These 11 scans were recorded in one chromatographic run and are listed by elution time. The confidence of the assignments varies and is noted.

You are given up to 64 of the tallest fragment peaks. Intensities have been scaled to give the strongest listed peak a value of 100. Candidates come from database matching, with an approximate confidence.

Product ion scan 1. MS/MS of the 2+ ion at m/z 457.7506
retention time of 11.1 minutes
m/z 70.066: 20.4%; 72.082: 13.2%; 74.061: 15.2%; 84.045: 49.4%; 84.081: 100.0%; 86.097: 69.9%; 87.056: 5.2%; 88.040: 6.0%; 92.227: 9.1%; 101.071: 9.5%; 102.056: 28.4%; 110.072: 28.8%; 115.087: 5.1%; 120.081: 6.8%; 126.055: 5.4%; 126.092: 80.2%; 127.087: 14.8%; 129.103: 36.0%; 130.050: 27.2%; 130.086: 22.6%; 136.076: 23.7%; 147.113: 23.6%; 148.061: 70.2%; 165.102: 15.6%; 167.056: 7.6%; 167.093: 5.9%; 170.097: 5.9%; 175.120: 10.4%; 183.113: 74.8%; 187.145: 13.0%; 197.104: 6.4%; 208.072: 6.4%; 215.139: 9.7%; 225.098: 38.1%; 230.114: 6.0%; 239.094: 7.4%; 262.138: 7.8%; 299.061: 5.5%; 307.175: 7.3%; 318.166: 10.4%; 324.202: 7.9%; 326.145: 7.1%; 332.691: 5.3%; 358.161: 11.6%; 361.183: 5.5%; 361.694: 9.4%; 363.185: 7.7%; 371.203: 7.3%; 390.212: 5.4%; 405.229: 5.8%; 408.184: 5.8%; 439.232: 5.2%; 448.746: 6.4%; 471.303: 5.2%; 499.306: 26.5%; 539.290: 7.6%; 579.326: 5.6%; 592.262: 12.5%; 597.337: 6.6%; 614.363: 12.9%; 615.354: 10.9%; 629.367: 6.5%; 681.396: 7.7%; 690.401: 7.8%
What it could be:
1. SHTLITDK | 0.80
2. another sequence or form | 0.20
Fragment annotation: imm T 74.061, imm K-NH3 84.081, imm L/I 86.097, imm D 88.040, imm H 110.072, y1-H2O 129.103, y1-NH3 130.086, y1 147.113, a2 197.104, b2 225.098, y2 262.138, b3 326.145, y3 363.185, y7-H2O^2 405.229, b4 439.232, precursor-H2O^2 448.746, y6 690.401

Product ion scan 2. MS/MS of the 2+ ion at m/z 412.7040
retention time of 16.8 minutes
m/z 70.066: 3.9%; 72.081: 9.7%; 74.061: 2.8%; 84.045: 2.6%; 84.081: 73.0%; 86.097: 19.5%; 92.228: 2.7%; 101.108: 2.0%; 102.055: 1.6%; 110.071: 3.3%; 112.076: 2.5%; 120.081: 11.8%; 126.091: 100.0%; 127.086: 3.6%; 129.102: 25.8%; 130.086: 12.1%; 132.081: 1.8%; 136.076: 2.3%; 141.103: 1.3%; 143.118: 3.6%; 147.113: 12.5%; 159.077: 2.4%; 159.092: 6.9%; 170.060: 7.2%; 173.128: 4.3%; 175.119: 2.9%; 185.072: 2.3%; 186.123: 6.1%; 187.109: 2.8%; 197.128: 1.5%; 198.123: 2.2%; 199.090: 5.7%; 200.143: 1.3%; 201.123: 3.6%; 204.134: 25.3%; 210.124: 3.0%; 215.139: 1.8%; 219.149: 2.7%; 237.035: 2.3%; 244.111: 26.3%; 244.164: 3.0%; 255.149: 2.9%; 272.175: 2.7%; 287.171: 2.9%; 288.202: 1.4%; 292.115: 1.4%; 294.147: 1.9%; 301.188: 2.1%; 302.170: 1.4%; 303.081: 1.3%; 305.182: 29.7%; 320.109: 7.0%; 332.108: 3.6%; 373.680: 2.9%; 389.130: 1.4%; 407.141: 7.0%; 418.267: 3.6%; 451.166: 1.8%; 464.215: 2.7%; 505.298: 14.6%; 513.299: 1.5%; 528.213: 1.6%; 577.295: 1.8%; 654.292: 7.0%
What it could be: unassigned

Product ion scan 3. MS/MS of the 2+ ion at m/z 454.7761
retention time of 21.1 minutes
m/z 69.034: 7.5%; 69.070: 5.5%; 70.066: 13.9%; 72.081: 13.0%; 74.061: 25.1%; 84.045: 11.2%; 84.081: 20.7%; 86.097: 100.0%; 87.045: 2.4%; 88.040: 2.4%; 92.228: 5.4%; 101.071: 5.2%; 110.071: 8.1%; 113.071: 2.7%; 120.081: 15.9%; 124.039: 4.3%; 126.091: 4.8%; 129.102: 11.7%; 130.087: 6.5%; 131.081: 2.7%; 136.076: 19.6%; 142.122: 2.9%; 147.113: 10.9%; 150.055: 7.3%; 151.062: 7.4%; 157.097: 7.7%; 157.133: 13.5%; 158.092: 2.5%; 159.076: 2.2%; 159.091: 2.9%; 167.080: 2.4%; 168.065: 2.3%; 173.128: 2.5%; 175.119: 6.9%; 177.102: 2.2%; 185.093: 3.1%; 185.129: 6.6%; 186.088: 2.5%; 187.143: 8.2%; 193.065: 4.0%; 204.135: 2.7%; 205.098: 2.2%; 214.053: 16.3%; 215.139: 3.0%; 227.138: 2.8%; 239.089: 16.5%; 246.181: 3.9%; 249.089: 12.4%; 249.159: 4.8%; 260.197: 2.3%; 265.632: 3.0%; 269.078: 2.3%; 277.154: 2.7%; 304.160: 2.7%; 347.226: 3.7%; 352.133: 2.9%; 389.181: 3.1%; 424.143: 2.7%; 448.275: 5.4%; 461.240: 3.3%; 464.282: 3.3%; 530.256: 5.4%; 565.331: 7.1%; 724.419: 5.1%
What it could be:
1. IAYITTVK | 0.75
2. another sequence or form | 0.25
Fragment annotation: imm V 72.081, imm T 74.061, imm K-NH3 84.081, imm L/I 86.097, y1-H2O 129.102, y1-NH3 130.087, imm Y 136.076, y1 147.113, a2 157.133, b2 185.129, y2 246.181, y3 347.226, y4 448.275, y6 724.419

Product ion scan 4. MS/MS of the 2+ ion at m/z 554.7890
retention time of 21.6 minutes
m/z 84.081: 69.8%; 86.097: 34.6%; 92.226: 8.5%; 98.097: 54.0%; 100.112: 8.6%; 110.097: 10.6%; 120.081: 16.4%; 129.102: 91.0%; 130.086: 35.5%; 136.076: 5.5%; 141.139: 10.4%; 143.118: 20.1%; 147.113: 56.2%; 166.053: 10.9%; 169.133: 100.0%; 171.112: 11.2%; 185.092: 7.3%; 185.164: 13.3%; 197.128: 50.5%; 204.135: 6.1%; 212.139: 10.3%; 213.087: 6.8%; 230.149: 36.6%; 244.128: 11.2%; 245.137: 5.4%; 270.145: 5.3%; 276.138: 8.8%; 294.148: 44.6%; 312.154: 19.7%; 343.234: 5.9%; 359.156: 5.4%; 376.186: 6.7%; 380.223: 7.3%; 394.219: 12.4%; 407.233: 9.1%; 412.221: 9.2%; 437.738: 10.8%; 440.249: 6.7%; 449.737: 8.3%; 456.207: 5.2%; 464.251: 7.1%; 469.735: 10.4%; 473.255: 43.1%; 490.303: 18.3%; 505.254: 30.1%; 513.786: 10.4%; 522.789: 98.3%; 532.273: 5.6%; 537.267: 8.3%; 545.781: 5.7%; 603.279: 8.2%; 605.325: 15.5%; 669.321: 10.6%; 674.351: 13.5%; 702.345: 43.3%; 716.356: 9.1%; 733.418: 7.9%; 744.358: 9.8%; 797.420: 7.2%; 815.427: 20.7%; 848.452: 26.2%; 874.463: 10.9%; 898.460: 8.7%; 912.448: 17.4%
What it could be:
1. (+26.02)-VADKDFLM(+15.99)K | 0.65
2. another sequence or form | 0.35
Fragment annotation: imm K-NH3 84.081, imm L/I 86.097, a1 98.097, imm F 120.081, y1-H2O 129.102, y1-NH3 130.086, y1 147.113, a2 169.133, b2 197.128, y2-CH4SO 230.149, int(DK) 244.128, y2-H2O 276.138, y2 294.148, b3 312.154, y3-CH4SO 343.234, int(DKD) 359.156, int(DFL) 376.186, y3 407.233, b4 440.249, y4-CH4SO 490.303, precursor-CH4SO^2 522.789, b5-H2O 537.267, precursor-H2O^2 545.781, y5-CH4SO 605.325, y5 669.321, a6 674.351, b6 702.345, y6-CH4SO 733.418, y6 797.420, b7 815.427, y7-CH4SO 848.452, b8-CH4SO 898.460, y7 912.448

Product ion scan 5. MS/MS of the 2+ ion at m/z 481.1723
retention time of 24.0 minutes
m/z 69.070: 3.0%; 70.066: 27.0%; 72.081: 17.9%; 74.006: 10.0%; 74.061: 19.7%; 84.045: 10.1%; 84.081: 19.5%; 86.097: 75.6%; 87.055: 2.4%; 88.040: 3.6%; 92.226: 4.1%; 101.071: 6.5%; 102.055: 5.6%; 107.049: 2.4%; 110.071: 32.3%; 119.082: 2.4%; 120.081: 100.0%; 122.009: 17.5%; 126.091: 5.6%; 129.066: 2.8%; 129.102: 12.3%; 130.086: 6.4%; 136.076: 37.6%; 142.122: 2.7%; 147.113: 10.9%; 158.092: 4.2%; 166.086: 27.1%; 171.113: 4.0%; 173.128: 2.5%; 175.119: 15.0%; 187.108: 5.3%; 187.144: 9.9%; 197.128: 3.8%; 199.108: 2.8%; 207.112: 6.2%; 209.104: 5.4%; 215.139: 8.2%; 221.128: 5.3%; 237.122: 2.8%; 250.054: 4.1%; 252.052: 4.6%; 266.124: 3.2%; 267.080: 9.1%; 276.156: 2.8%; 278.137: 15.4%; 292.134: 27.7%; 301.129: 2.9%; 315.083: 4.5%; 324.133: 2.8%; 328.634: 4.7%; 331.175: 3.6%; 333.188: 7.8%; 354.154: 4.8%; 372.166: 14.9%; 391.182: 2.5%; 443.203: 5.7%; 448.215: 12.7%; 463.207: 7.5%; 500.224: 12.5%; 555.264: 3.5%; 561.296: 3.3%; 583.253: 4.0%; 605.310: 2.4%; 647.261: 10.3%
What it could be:
1. AYHAGM[+15.9949]C[+45.9877]F | 0.60
2. another sequence or form | 0.40
Fragment annotation: imm H 110.071, imm F 120.081, imm Y 136.076, y1 166.086, a2 207.112, int(HAG) 266.124, y2 315.083, b6^2 324.133, b3-H2O 354.154, b3 372.166, b4 443.203, b5 500.224, b6 647.261

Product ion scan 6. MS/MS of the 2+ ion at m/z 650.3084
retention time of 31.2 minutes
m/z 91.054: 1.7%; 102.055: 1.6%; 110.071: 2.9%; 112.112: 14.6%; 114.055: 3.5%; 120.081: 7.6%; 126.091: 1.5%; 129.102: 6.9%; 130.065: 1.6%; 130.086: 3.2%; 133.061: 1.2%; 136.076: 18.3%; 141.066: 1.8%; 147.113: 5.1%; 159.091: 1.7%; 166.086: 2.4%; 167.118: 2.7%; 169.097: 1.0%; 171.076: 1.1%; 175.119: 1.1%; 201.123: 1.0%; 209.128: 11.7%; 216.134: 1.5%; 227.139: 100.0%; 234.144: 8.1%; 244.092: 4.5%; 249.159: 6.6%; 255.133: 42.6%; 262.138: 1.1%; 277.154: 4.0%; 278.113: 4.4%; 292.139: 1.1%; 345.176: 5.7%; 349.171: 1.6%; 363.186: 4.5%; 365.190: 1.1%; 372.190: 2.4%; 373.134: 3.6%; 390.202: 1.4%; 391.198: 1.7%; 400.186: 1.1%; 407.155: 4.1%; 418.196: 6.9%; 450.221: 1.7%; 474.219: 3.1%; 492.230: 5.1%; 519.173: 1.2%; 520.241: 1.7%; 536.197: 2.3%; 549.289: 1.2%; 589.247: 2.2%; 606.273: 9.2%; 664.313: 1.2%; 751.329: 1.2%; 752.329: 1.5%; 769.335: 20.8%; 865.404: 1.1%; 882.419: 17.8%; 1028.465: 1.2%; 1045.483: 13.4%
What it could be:
1. (+26.02)-DLYLYNEESK | 0.85
2. another sequence or form | 0.15
Precursor mass error: -0.6 ppm
Cleavages seen: 8 of 9
Protein: Larval serum protein 1 alpha chain (Lsp1alpha, P11995)
Position in protein: 304-313
Fragment annotation: imm E 102.055, a1 114.055, y1-H2O 129.102, y1-NH3 130.086, imm Y 136.076, y1 147.113, y2-H2O 216.134, a2 227.139, y2 234.144, int(NE) 244.092, int(LY-CO) 249.159, b2 255.133, int(LY) 277.154, int(YN) 278.113, y3-H2O 345.176, y3 363.186, int(NEE) 373.134, a3 390.202, int(LYN) 391.198, b3-H2O 400.186, int(YNE) 407.155, b3 418.196, y4-H2O 474.219, y4 492.230, int(LYNE) 520.241, int(YNEE) 536.197, y5-NH3 589.247, y5 606.273, y6-H2O 751.329, y6 769.335, y7 882.419, y8 1045.483

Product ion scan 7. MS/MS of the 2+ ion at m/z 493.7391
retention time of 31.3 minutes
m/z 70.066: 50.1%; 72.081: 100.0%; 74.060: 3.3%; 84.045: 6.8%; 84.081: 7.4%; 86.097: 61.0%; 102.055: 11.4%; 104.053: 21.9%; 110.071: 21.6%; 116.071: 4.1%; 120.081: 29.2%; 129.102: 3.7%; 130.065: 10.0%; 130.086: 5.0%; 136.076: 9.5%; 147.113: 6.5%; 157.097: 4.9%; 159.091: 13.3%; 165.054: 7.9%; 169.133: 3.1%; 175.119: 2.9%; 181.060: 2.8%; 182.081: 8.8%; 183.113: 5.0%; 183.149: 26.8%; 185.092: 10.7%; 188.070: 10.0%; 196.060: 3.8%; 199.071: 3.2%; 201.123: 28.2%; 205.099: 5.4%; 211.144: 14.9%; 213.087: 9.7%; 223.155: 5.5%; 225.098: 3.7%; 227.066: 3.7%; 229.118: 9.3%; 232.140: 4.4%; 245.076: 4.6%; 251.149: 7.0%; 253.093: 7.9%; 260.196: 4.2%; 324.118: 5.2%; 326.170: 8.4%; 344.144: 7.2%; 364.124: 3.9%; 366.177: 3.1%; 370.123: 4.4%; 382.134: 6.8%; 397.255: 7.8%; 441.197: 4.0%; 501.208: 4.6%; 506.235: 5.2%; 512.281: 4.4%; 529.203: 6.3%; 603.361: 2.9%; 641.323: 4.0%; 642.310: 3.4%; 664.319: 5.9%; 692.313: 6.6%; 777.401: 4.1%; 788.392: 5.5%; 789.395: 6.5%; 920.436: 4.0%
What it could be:
1. RGEYWIY | 0.35
2. another sequence or form | 0.65
Fragment annotation: imm E-H2O 84.045, imm L/I 86.097, imm E 102.055, imm Y 136.076, imm W 159.091, y1 182.081, b4 506.235, a5 664.319, b5 692.313

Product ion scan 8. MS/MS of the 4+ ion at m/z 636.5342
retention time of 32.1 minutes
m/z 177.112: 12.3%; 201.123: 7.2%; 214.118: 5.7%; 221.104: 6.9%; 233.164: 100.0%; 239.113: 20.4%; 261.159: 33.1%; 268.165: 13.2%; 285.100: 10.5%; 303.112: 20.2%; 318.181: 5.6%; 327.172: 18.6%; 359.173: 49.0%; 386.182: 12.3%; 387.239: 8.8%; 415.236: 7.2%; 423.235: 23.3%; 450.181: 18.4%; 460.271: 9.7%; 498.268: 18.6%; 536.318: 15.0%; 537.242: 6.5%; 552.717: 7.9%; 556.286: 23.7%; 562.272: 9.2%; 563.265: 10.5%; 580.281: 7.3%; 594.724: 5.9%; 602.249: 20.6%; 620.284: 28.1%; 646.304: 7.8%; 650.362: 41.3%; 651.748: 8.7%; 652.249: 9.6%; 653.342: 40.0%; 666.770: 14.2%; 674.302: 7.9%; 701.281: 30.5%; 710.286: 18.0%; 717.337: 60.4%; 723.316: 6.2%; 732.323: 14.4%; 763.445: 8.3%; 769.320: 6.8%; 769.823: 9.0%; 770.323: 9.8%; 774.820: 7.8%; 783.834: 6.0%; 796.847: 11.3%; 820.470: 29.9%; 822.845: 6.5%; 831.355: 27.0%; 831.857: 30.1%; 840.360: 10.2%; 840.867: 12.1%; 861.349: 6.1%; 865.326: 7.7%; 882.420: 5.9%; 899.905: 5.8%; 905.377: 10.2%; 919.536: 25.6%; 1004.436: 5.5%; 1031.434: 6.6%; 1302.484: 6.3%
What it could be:
1. FIVNEGHHYGHGDESFPGLFM(+15.99)H | 0.85
2. another sequence or form | 0.15
Molecular formula: C116H155N31O33S
Precursor mass error: -1.9 ppm
Cleavages seen: 10 of 21
Protein: Larval serum protein 2 (Lsp2, Q24388)
Position in protein: 378-399
Fragment annotation: int(VN) 214.118, a2 233.164, y2-CH4SO 239.113, b2 261.159, int(PGL) 268.165, y2-H2O 285.100, y2 303.112, int(GLF) 318.181, y6-CH4SO^2 327.172, y6^2 359.173, y3-CH4SO 386.182, int(FPGL) 415.236, y3 450.181, y5-CH4SO 556.286, int(PGLFM(+15.99)) 562.272, y4 563.265, y5 620.284, b11^2 646.304, y6-CH4SO 653.342, y6 717.337, b13-H2O^2 723.316, b13^2 732.323, b14^2 796.847, b15-H2O^2 831.355, b15-NH3^2 831.857, b15^2 840.360, b15^2 13C 840.867, b16-NH3^2 905.377

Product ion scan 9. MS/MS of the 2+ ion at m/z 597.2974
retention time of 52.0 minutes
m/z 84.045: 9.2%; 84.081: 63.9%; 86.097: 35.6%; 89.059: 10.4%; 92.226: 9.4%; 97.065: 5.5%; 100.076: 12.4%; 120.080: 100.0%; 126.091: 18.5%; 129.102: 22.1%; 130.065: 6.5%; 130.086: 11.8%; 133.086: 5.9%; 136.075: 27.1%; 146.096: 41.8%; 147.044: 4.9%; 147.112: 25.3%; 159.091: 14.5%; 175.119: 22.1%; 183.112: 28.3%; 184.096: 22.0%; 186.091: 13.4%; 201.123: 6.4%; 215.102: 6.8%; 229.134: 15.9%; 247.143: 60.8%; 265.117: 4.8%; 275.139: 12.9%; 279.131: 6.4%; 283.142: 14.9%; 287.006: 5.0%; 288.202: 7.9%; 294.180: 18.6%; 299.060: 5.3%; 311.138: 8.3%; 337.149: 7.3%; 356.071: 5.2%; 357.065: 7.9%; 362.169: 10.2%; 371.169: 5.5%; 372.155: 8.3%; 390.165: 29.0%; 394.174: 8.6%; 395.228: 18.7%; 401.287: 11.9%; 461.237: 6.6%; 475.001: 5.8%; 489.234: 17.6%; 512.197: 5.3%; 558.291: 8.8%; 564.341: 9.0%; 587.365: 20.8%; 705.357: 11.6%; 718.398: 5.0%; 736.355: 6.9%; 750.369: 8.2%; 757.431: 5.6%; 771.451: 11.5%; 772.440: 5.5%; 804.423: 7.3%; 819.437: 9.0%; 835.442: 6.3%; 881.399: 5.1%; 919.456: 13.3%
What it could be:
1. (+26.02)-FTDVFYTFK | 0.85
2. another sequence or form | 0.15
Precursor mass error: -0.2 ppm
Cleavages seen: 7 of 8
Protein: Larval serum protein 1 gamma chain (Lsp1gamma, P11997)
Position in protein: 486-494
Fragment annotation: imm K-NH3 84.081, imm F 120.080, y1-H2O 129.102, y1-NH3 130.086, imm Y 136.075, a1 146.096, y1 147.112, int(DV) 215.102, a2 247.143, int(YT) 265.117, b2 275.139, int(FY-CO) 283.142, y2 294.180, int(FY) 311.138, a3 362.169, b3-H2O 372.155, b3 390.165, y3 395.228, a4 461.237, b4 489.234, y4 558.291, y5 705.357, y6 804.423, y7 919.456

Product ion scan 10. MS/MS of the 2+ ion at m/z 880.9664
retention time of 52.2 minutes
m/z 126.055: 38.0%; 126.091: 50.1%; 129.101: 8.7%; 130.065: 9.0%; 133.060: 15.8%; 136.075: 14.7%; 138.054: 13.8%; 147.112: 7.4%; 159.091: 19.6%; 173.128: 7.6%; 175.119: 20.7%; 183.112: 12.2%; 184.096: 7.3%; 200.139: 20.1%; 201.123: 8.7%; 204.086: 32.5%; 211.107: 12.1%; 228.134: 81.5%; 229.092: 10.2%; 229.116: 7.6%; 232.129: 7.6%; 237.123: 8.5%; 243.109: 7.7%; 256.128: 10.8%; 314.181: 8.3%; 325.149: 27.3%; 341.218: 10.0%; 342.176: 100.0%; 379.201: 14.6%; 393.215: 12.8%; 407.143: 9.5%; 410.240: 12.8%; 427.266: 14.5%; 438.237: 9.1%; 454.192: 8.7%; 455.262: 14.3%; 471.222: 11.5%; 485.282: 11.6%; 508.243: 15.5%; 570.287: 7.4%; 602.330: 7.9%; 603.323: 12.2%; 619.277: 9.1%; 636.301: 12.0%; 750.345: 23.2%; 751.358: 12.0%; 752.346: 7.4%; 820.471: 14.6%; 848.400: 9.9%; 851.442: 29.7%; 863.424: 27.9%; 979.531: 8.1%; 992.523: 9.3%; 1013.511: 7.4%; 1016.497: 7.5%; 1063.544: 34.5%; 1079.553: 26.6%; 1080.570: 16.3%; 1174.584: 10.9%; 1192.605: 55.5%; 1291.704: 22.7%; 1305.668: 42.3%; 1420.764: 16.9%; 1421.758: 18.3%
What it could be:
1. LNNILESLLNQETMK picked at isotope +1 | 0.99
Molecular formula: C75H130N20O26S
Cleavages seen: 10 of 14
Protein: GH11385p (Irc, Q9VEP8)
Position in protein: 516-530
Fragment annotation: y1-H2O 129.101, y1 147.112, int(SL-CO) 173.128, int(SL-H2O) 183.112, a2 200.139, int(SL) 201.123, b2-NH3 211.107, b2 228.134, int(NN) 229.092, int(NQ) 243.109, a3 314.181, b3-NH3 325.149, int(NIL) 341.218, b3 342.176, y3 379.201, a4 427.266, b4-NH3 438.237, b4 455.262, y4 508.243, y5-NH3 619.277, y5 636.301, y6 750.345, y7 863.424, y9 1063.544, y10-H2O 1174.584, y11 1305.668

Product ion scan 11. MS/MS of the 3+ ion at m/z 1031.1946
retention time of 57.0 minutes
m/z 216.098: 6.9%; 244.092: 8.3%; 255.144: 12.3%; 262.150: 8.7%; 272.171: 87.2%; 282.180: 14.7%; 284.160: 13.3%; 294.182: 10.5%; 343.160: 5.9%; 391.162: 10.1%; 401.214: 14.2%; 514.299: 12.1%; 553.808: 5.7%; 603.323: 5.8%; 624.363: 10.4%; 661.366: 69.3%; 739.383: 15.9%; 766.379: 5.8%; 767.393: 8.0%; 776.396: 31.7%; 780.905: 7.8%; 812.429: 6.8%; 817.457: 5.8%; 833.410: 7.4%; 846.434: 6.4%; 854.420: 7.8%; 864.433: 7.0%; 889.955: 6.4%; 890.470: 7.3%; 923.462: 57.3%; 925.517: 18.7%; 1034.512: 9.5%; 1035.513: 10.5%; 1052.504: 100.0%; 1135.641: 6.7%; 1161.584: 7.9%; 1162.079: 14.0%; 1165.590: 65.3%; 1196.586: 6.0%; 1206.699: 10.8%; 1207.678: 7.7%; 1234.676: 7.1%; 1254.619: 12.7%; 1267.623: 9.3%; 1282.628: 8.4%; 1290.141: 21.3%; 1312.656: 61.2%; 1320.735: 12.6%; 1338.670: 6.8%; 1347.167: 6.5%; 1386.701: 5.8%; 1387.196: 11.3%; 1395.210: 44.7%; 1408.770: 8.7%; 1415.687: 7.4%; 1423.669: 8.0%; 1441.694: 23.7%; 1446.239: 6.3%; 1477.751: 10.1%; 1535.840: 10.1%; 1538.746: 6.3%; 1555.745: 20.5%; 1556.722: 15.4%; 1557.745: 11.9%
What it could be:
1. LSTPLAWRPLANSQNEFIEFDFLEPR picked at isotope +1 | 0.99
Molecular formula: C143H212N36O41
Cleavages seen: 18 of 25
Protein: Hemolectin (Hml, Q9U5D0)
Position in protein: 2294-2319
Fragment annotation: int(SQ) 216.098, int(NE) 244.092, y2-NH3 255.144, y2 272.171, int(PLA) 282.180, b3-H2O 284.160, int(NEF) 391.162, y3 401.214, y4 514.299, int(PLAWR) 624.363, y5 661.366, y6 776.396, b16^2 889.955, y7 923.462, b8 925.517, y8 1052.504, y19^2 1161.584, y19^2 13C 1162.079, y9 1165.590, b11 1206.699, y20^2 1254.619, y21^2 1290.141, y10 1312.656, b12 1320.735, y23-NH3^2 1386.701, y23-NH3^2 13C 1387.196, y23^2 1395.210, y11 1441.694, b14 1535.840, y12 1555.745

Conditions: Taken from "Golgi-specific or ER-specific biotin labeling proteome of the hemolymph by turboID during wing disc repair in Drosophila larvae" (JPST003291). The analysed material came from Drosophila melanogaster. The study asks which fat body-derived humoral proteins, secreted through the Golgi, support wing imaginal disc repair in Drosophila larvae. Golgi-targeted (Mgat2-V5-TurboID), ER-targeted (BirA*G3-ER) or cytosolic (V5-TurboID) biotin ligases were expressed in the fat body. Biotinylated hemolymph proteins were profiled at 0 h and 6 h after genetic wing disc ablation, or without ablation, in three biological replicates. Experimental condition: material: larval hemolymph; genotype: fat body Mgat2-V5-TurboID (Golgi-targeted); treatment: wing disc ablation. Peptides were generated by digestion with trypsin. Which instrument and fragmentation? Q Exactive and HCD.